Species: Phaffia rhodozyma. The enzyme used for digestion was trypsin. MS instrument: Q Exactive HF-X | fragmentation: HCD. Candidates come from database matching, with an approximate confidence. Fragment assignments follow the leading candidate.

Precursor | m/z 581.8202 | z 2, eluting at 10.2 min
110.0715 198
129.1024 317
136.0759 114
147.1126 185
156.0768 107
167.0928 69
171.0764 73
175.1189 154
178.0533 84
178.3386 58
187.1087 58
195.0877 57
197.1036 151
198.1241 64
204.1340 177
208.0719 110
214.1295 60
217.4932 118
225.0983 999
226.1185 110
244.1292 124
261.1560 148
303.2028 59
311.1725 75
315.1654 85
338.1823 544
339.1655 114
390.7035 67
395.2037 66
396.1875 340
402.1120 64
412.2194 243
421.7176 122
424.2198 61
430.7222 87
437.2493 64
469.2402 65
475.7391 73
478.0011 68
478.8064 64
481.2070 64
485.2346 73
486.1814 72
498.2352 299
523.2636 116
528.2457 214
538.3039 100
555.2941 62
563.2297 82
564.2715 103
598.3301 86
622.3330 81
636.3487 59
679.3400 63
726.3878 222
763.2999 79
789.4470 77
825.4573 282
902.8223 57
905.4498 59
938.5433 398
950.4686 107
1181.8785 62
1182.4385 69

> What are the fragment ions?
110.0715 imm(H), 129.1024 y1-H2O, 147.1126 y1, 187.1087 y2-NH3, 197.1036 a2, 204.1340 y2, 225.0983 b2, 303.2028 y3, 315.1654 int(SAVG), 338.1823 b3, 395.2037 b8^2, 421.7176 b9-H2O^2, 430.7222 b9^2, 437.2493 b4, 538.3039 y11^2, 598.3301 y6, 726.3878 y8, 825.4573 y9, 938.5433 y10

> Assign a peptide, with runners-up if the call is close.
SHLVGAHSAVGK [99%]

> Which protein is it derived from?
Probable electron transfer flavoprotein subunit alpha (A0A0F7SQY0), residues 118 to 129.

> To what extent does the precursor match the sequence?
The deviation from the calculated m/z of 581.8200 is +0.3 ppm.

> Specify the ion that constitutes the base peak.
The ion at m/z 225.0983 is b2, corresponding to the first 2 residues (SH), charge 1+.

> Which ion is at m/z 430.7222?
m/z 430.7222 represents b9^2, namely the first 9 residues (SHLVGAHSA), charge 2+.